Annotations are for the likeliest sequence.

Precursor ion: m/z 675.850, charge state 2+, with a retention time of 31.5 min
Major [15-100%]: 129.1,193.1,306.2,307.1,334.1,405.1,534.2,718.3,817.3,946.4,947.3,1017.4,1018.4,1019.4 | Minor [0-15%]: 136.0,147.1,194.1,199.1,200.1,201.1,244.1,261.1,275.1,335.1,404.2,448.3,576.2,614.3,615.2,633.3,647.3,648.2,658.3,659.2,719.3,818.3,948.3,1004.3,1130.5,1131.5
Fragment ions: 147.1 [y1 +K], 275.1 [y2 +K], 404.2 [y3 +E], 576.2 [y5 +GD], 647.3 [y6 +A], 718.3 [y7 +A], 817.3 [y8 +V], 946.4 [y9 +E], 1017.4 [y10 +A], 1130.5 [y11 +L], 334.1 [b2 +[+57.0215]-YL], 405.1 [b3 +A], 534.2 [b4 +E], 633.3 [b5 +V], 129.1 [y1-H2O], 193.1 [a1], 306.2 [a2], 136.0 [immonium Y], 648.2 [y6 13C], 719.3 [y7 13C], 818.3 [y8 13C], 1018.4 [y10 13C], 1131.5 [y11 13C]
Putative IDs:
1) [+57.0215]-YLAEVAAGDEKK [0.80]

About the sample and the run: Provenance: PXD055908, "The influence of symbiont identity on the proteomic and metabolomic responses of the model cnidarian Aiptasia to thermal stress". The sample derives from Exaiptasia diaphana. Proteolysis was carried out with trypsin. Spectra from Orbitrap Fusion Lumos, fragmentation method HCD. Low-resolution MS/MS; allow 0.5 m/z on fragment masses.